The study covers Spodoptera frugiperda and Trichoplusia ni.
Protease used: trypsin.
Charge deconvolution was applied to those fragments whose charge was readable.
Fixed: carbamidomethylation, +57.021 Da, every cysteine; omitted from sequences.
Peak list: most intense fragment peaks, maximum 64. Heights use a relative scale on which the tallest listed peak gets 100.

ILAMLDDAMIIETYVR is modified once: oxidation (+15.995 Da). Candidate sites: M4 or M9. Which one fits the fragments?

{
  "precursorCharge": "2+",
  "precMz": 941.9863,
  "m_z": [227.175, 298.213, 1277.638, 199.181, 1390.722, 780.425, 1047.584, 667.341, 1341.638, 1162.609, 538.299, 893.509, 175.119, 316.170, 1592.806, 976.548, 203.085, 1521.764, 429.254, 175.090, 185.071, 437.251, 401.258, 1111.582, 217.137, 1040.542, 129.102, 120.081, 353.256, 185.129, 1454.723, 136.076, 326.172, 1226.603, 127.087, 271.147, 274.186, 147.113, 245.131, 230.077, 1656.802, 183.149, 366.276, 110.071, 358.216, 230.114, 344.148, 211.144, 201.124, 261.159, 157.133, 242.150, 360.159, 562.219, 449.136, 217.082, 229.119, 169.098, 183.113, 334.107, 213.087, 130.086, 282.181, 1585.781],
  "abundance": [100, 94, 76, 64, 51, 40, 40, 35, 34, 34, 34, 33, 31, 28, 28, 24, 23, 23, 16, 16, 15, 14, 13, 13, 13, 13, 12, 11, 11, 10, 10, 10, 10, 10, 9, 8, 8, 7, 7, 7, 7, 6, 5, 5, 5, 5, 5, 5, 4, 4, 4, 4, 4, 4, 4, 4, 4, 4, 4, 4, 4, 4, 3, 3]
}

There is a fit between b4 at 429.254, y9 at 1111.582 and y11 at 1341.638 and M9, and none between b4 at 429.254, y9 at 1111.582 and y11 at 1341.638 and M4. Answer: M9 (ILAMLDDAM(+15.99)IIETYVR).

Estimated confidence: 0.99
Peak identities: 175.119 y1 | 274.186 y2 | 437.251 y3 | 538.299 y4 | 667.341 y5 | 780.425 y6 | 893.509 y7 | 1040.542 y8 | 1111.582 y9 | 1226.603 y10 | 1341.638 y11 | 1454.723 y12 | 1656.802 y14 | 227.175 b2 | 298.213 b3 | 429.254 b4 | 976.548 y8-CH4SO | 1047.584 y9-CH4SO | 1162.609 y10-CH4SO | 1277.638 y11-CH4SO | 1390.722 y12-CH4SO | 1521.764 y13-CH4SO | 1592.806 y14-CH4SO | 199.181 a2 | 401.258 a4 | 157.133 internal-LA-CO | 175.090 internal-AM-CO | 185.129 internal-LA | 201.124 internal-LD-CO | 203.085 internal-AM | 217.137 internal-ML-CO | 229.119 internal-LD | 245.131 internal-ML | 316.170 internal-LAM | 334.107 internal-DAM(+15.99) | 344.148 internal-LDD | 360.159 internal-MLD | 449.136 internal-DDAM(+15.99) | 136.076 immonium Y